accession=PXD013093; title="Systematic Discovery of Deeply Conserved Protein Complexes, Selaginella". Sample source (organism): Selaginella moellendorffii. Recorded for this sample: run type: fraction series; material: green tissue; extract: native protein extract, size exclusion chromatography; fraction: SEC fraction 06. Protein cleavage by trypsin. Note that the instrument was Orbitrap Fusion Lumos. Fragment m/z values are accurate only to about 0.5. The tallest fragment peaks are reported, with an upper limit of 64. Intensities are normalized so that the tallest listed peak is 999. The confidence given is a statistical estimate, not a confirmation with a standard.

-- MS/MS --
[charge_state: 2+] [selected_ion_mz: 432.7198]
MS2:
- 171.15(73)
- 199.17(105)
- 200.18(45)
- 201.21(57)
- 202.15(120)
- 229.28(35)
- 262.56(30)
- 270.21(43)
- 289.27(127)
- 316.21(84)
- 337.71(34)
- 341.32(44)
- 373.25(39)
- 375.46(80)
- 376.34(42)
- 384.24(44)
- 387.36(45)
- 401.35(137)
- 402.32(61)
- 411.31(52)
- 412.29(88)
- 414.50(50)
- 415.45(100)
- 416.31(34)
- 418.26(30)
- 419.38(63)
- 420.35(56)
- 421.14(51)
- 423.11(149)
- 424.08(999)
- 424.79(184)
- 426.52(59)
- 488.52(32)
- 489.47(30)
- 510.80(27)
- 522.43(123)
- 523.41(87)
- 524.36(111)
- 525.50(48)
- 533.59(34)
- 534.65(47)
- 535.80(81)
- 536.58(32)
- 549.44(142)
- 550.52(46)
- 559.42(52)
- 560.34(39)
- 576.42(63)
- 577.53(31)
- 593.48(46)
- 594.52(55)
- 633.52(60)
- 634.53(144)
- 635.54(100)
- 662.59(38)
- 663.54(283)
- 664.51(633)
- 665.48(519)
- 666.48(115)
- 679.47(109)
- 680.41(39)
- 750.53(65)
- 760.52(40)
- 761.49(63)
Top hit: NSNIFGGR
Probability correct: 98%
Formula: C36H57N13O12
Theoretical neutral mass: 863.4250 Da
Error: +0.1 ppm
Explained intensity: 36%
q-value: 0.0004
Matched peaks: y_3+ 289.27; y_5+ 549.44; y_6+ 663.54; y_7+ 750.53; b_2+ 202.15; b_3+ 316.21; b_5+ 576.42; b_6+ 633.52; b_4-H2O+ 411.31; b_4-NH3+ 412.29; b_5-NH3+ 559.42; a_4+ 401.35; precursor-H2O++ 424.08; y_5+ isotope 550.52; b_5+ isotope 577.53